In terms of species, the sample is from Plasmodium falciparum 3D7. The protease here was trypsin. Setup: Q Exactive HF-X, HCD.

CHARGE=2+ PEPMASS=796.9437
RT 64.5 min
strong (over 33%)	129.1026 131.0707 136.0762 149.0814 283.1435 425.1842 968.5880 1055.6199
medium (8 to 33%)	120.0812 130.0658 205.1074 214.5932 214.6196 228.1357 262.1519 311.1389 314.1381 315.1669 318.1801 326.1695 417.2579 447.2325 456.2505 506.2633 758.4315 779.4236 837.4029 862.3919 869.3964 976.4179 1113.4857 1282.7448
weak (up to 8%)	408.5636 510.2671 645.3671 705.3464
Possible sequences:
* YFNISPLIIDNKR - 0.99
Modifications: none
Monoisotopic mass: 1591.8722 Da
Mass error: +0.4 ppm
From protein: Uncharacterized protein (PF3D7_1459400, Q8IKN7)
Taxon: Plasmodium falciparum
Neutral mass: 1591.873 Da
Order not fixed by the main ion series: Y1-F2, P6-I8, I9-D10, N11-R13
Peak identities: imm(F) 120.0812, imm(Y) 136.0762, a2 283.1435, b2 311.1389, NIS internal 315.1669, y3 417.2579, b3 425.1842, y5 645.3671, y8 968.5880, y9 1055.6199, y11 1282.7448